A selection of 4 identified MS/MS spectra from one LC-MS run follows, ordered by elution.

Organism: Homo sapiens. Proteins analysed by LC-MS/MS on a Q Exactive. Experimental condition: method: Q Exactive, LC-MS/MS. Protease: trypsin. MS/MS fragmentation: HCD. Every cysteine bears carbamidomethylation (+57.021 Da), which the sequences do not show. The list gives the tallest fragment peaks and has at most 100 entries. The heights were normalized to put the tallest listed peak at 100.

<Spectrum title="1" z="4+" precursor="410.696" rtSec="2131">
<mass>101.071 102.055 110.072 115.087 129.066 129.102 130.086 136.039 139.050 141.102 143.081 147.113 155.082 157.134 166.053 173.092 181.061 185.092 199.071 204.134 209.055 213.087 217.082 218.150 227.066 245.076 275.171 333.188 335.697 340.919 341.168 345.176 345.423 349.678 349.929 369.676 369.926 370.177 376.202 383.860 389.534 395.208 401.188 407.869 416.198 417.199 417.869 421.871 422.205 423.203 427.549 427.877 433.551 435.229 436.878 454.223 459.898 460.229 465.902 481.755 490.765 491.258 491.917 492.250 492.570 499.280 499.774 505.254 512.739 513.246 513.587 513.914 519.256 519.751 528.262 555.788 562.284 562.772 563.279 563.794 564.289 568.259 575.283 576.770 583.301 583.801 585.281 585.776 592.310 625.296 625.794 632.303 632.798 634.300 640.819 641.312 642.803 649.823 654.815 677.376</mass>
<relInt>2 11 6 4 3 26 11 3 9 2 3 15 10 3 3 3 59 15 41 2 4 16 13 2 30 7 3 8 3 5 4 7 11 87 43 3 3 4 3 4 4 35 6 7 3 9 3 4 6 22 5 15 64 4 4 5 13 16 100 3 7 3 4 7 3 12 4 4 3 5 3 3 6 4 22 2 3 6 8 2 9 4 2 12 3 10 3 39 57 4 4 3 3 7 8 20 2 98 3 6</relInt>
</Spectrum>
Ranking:
- EDPDGEHARRAMQK (98%)
Calculated mass: 1638.7533 Da; Precursor neutral mass: 1638.755 Da
Matched peaks:
- immonium Q, 101.071
- a1, 102.055
- immonium H, 110.072
- y1-H2O, 129.102
- y1-NH3, 130.086
- y1, 147.113
- int. DP-CO, 185.092
- int. DP, 213.087
- a2, 217.082
- b2-H2O, 227.066
- b2, 245.076
- y2, 275.171
- y8^3, 333.188
- y12^4, 349.678
- y12^4 isotope, 349.929
- y9^3, 376.202
- y10^3, 395.208
- y11^3, 433.551
- y12^3, 465.902
- y8-NH3^2, 490.765
- y8^2, 499.280
- y9^2, 563.794
- y10-H2O^2, 583.301
- y10-NH3^2, 583.801
- y10^2, 592.310
- y11-H2O^2, 640.819
- y11-NH3^2, 641.312
- y11^2, 649.823

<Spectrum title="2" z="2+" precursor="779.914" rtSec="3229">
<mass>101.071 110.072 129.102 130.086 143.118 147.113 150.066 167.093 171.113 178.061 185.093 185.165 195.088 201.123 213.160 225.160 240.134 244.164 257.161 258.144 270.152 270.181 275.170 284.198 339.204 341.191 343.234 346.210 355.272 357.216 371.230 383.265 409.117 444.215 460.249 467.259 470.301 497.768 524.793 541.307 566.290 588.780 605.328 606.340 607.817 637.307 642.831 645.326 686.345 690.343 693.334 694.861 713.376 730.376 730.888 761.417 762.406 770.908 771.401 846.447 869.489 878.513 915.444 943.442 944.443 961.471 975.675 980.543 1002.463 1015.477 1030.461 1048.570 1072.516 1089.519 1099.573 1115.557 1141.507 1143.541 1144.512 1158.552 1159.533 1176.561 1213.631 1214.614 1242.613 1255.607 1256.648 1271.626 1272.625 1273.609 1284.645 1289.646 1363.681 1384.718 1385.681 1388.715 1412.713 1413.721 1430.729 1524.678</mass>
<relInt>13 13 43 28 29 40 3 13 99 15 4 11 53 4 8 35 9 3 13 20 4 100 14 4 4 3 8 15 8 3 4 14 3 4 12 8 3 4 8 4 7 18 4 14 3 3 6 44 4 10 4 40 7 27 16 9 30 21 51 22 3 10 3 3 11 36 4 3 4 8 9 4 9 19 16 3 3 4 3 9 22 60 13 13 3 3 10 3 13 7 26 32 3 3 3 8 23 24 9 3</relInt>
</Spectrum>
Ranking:
- VAVLSQN(deam)RTENAQK (99%)
Calculated mass: 1557.8111 Da; Precursor neutral mass: 1557.813 Da
Matched peaks:
- immonium Q, 101.071
- y1-H2O, 129.102
- y1-NH3, 130.086
- a2, 143.118
- y1, 147.113
- b2, 171.113
- int. VL-CO, 185.165
- int. LS, 201.123
- int. VL, 213.160
- y2-H2O, 257.161
- y2-NH3, 258.144
- b3, 270.181
- y2, 275.170
- int. AVL, 284.198
- y3, 346.210
- a4, 355.272
- int. AVLS, 371.230
- b4, 383.265
- y4, 460.249
- b5, 470.301
- y10^2, 588.780
- b12^2, 642.831
- y11^2, 645.326
- y12-NH3^2, 686.345
- y6, 690.343
- y12^2, 694.861
- b7, 713.376
- y13^2, 730.376
- precursor-H2O^2, 770.908
- precursor-NH3^2, 771.401
- y7, 846.447
- b8, 869.489
- y8-NH3, 944.443
- y8, 961.471
- y9, 1089.519
- b10, 1099.573
- y10-H2O, 1158.552
- y10-NH3, 1159.533
- y10, 1176.561
- y11-H2O, 1271.626
- y11-NH3, 1272.625
- b12, 1284.645
- y11, 1289.646
- a13, 1384.718
- y12, 1388.715
- b13, 1412.713
- b13 isotope, 1413.721

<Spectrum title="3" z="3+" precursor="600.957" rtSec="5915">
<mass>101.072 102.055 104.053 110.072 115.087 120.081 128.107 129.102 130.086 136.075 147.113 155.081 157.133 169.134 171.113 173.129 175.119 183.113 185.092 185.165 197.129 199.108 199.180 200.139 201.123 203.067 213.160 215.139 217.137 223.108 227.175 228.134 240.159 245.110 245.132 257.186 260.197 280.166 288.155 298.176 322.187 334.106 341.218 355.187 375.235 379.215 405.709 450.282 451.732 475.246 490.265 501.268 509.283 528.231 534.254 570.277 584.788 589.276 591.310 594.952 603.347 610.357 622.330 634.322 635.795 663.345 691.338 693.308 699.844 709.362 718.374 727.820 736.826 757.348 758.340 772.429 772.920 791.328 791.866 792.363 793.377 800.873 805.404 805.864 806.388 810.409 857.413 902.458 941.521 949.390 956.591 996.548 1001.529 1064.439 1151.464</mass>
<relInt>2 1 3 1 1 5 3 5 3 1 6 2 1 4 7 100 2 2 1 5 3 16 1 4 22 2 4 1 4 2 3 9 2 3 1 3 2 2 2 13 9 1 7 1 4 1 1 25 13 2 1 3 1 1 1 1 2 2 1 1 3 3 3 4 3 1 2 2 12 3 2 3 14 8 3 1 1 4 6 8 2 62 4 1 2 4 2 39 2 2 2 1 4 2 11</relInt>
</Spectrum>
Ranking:
- SLSDMVRSDTSGDFRK (99%)
Calculated mass: 1799.8472 Da; Precursor neutral mass: 1799.849 Da
Matched peaks:
- immonium M, 104.053
- immonium F, 120.081
- y1-H2O, 129.102
- y1-NH3, 130.086
- y1, 147.113
- a2, 173.129
- b2-H2O, 183.113
- b2, 201.123
- int. SD, 203.067
- b3, 288.155
- int. SDM, 334.106
- y6^2, 355.187
- y7^2, 405.709
- y3, 450.282
- y14^3, 534.254
- y10^2, 584.788
- precursor-H2O^3, 594.952
- y5, 622.330
- y11^2, 634.322
- y12^2, 699.844
- y6, 709.362
- y14-H2O^2, 791.866
- y14-NH3^2, 792.363
- y7-NH3, 793.377
- y14^2, 800.873
- y7, 810.409
- y15^2, 857.413

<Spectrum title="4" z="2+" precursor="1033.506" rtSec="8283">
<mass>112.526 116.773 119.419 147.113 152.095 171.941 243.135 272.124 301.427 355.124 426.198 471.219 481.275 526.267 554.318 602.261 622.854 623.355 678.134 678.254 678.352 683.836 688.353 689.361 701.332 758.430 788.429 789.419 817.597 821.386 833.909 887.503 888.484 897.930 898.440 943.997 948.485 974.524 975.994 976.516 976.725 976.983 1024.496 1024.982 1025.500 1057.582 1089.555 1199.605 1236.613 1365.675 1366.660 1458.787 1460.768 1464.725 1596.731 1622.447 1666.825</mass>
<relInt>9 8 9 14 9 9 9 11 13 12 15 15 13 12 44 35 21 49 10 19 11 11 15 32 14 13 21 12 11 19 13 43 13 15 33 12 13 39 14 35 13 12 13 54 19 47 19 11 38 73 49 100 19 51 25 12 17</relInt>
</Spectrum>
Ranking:
- N(deam)GVQAMVEFDSVQSAQRAK (99%)
Calculated mass: 2064.9899 Da; Precursor neutral mass: 2064.997 Da
Matched peaks:
- y1, 147.113
- b3, 272.124
- b5, 471.219
- b6, 602.261
- b7, 701.332
- y7, 788.429
- y15^2, 833.909
- y8, 887.503
- y16^2, 897.930
- y9, 974.524
- y18^2, 975.994
- precursor-H2O^2, 1024.496
- precursor-NH3^2, 1024.982
- y10, 1089.555
- y11, 1236.613
- y12, 1365.675
- y13, 1464.725
- y15, 1666.825